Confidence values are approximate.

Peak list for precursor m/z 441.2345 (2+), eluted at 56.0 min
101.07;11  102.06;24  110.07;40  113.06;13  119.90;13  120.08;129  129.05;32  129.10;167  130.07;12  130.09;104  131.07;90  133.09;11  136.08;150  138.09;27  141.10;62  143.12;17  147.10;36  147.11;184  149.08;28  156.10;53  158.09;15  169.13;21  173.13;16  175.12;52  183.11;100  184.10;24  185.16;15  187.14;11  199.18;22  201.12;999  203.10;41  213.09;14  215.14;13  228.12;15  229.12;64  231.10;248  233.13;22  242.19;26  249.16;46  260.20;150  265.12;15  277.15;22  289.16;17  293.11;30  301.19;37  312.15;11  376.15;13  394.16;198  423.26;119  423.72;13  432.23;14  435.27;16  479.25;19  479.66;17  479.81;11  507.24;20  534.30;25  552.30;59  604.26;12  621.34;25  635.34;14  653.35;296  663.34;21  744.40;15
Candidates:
1. DLTEYLK - very high, 99%
Molecular formula: C40H64N8O14 | Cleavages seen: 5 of 6 | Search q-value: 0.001
Fragment assignments: 147.11: y1, 260.20: y2, 423.26: y3, 552.30: y4, 653.35: y5, 229.12: b2, 129.10: y1-H2O, 130.09: y1-NH3, 242.19: y2-H2O, 635.34: y5-H2O, 312.15: b3-H2O, 604.26: b5-H2O, 201.12: a2, 432.23: p-H2O(2+), 187.14: int. LT-CO, 203.10: int. TE-CO, 213.09: int. TE-H2O, 215.14: int. LT, 231.10: int. TE, 249.16: int. YL-CO, 265.12: int. EY-CO, 277.15: int. YL, 293.11: int. EY, 376.15: int. TEY-H2O, 394.16: int. TEY, 507.24: int. LTEY, 102.06: imm(E), 136.08: imm(Y)

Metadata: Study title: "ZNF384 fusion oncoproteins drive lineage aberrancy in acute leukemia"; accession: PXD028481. The sample originates from Homo sapiens. Digestion was done with trypsin. Instrument: Q Exactive (fragmentation by HCD).